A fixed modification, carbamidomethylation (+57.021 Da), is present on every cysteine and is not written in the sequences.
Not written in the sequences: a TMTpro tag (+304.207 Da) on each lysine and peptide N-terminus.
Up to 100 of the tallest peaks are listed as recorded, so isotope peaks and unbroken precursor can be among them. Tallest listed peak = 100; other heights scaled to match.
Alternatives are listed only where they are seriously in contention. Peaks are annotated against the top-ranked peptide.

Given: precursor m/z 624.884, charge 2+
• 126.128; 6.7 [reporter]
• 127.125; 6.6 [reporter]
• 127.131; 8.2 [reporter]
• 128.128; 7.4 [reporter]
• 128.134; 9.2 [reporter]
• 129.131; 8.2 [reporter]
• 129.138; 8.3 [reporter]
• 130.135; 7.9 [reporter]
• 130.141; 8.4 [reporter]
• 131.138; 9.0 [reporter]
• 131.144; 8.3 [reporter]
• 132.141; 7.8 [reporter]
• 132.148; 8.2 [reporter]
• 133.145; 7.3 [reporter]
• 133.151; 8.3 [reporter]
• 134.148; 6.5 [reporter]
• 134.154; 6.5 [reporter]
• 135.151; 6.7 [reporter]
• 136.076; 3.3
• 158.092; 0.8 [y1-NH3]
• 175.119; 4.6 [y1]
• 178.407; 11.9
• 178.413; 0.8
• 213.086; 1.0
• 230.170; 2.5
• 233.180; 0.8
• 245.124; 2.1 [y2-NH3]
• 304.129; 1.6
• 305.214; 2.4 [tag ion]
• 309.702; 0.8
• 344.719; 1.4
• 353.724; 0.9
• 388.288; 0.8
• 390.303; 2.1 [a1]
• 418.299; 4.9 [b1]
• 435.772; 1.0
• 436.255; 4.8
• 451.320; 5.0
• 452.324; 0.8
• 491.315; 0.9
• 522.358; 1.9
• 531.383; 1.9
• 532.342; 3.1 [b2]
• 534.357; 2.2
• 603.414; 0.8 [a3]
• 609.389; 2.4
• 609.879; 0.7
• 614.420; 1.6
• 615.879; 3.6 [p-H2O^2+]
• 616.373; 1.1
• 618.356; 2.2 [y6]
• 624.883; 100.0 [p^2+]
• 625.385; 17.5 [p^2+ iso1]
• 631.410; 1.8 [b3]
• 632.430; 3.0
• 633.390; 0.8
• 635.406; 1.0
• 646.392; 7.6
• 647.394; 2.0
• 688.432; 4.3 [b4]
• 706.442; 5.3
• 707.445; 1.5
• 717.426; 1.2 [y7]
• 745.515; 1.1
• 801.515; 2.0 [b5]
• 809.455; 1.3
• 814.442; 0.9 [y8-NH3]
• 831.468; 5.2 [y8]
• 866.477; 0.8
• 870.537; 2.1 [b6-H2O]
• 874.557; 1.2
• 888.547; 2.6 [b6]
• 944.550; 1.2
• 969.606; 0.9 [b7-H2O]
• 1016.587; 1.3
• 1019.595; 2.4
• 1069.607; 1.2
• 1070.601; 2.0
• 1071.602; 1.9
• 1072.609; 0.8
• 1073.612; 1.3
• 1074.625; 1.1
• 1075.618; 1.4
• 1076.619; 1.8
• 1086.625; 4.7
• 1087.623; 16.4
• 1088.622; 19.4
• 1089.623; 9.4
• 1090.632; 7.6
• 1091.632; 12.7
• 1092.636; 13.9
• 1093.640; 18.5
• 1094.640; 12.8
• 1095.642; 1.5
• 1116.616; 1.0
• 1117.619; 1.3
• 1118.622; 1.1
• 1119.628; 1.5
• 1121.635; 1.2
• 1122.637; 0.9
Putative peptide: INVGLSVSR (0.99)
Modifications: only the fixed ones
Intensity explained: 59%
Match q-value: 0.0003
Protein match: ATP synthase F(1) complex subunit alpha, mitochondrial (ATP5F1A, P25705)
Species: Homo sapiens
Precursor neutral mass: 1247.753 Da
Order taken from the database: V7-S8

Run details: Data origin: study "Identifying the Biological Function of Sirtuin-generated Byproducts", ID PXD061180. Sample: Homo sapiens. Sample details: strain: HCT116; material: cell lysate; extract: soluble fraction after 48-58 °C heat gradient; multiplexed treatments: water control, O-acetyl-ADP-ribose, ADP-ribose, nicotinamide, NAD, AMP (1 mM each). Protein digestion was performed with trypsin. Fragmentation was carried out by HCD, with Orbitrap Fusion Lumos as the instrument.